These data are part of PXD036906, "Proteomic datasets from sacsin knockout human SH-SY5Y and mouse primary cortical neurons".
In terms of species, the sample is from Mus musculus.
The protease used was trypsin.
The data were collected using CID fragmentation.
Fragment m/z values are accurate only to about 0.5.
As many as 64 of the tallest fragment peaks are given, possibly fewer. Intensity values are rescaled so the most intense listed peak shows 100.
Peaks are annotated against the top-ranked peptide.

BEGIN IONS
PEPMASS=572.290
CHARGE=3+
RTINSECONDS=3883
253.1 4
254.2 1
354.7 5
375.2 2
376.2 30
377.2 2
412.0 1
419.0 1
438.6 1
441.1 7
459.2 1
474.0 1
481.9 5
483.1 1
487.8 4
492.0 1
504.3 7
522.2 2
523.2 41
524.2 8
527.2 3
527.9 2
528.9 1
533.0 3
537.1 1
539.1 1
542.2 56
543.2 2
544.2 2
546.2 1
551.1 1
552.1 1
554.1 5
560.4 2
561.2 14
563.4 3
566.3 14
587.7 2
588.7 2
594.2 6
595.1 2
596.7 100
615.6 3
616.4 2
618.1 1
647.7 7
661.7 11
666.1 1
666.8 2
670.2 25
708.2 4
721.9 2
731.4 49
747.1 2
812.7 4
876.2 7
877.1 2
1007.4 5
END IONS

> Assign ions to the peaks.
y4++ (354.7), y1+ (376.2), y1+ M+1 (377.2), b6++ (504.3), y2+ (523.2), y2+ M+1 (524.2), b7++ (561.2), prec-H2O+++ (566.3), y3+ (594.2), y3+ M+1 (595.1), b8++ (596.7), b9-H2O++ or b9-NH3++ (661.7), b9++ (670.2), y4+ (708.2), b5+ (876.2), b5+ M+1 (877.1), b6+ (1007.4)

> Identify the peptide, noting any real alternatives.
(+229.16)-C(+57.02)LDEEMNAFK(+229.16)
Match confidence: 99%

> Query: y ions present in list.
y1, y2, y3 and y4.

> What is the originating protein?
Septin-6 (Septin6, Q9R1T4), residues 388 to 397.

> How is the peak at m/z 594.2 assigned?
m/z 594.2 = y3+; the last 3 residues (AFK), charge 1+.

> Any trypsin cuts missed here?
No.